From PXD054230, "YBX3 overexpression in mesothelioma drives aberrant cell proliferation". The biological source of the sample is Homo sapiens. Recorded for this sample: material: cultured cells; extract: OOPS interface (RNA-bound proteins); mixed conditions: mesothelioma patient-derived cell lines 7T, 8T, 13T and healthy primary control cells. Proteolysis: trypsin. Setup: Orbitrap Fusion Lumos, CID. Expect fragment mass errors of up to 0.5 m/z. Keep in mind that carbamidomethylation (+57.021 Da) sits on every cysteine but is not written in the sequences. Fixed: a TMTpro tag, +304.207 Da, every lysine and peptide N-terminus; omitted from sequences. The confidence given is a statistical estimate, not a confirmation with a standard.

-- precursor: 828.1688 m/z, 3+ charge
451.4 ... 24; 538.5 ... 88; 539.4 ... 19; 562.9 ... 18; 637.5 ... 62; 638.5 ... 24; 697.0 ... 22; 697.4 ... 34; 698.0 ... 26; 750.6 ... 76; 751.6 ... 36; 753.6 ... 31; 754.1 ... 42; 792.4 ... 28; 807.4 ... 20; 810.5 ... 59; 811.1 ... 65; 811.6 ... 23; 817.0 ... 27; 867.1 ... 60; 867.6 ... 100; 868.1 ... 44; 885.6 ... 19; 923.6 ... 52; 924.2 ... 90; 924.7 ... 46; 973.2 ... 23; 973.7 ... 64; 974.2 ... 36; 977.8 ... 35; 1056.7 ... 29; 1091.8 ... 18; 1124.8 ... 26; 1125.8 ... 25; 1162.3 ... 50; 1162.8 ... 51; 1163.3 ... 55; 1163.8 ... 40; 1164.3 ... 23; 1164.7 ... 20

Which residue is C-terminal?
It is lysine (K).

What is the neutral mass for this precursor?
Subtract 1.00728 from the m/z and multiply the result by 3: 2481.485 Da.

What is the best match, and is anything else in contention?
KVCQPGNLNILVSK - very strong

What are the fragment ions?
mz,ion
538.5,y2
750.6,y4
637.5,y3
867.1,b10²⁺
810.5,b9²⁺
923.6,b11²⁺
751.6,y4+i
977.8,y6
753.6,b8²⁺
1124.8,b4
638.5,y3+i
451.4,y1
973.2,b12²⁺
697.0,b7²⁺
539.4,y2+i
562.9,b4²⁺

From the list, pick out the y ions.
y1, y2, y3, y4 and y6.

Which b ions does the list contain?
b4, b7, b8, b9, b10, b11 and b12.